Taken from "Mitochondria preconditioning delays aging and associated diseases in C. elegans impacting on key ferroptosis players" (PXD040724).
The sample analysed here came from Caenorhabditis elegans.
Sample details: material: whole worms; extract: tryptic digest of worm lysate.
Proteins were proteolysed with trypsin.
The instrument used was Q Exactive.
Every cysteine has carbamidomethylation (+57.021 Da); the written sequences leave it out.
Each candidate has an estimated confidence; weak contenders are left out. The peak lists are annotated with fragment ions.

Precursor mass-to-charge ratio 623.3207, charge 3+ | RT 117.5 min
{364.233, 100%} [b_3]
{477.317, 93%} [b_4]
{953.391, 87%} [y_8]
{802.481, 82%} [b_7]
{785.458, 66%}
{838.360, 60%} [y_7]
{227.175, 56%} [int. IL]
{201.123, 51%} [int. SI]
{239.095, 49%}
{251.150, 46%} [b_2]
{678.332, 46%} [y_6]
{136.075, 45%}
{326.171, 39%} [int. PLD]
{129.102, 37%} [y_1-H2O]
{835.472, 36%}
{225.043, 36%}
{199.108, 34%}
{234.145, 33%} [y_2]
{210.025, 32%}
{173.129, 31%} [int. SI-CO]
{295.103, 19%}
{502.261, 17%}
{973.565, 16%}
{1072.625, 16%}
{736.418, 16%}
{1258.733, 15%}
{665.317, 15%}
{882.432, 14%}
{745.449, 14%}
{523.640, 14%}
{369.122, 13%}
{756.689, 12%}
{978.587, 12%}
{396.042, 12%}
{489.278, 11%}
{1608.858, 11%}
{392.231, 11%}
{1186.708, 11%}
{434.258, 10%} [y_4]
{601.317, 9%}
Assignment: LHILPLDIDCDESISK, probability 99%
Formula: C81H134N20O28S; Explained intensity: 58%; Cleavages seen: 9 of 15; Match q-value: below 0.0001; Source protein: DeHydrogenases, Short chain (CELE_F20G2.2, Q93545); Protein positions: 53-68; Precursor neutral mass: 1866.940 Da; Stretches of unproven order: L1-H2, P5-D7, D11-E12, S13-I14, S15-K16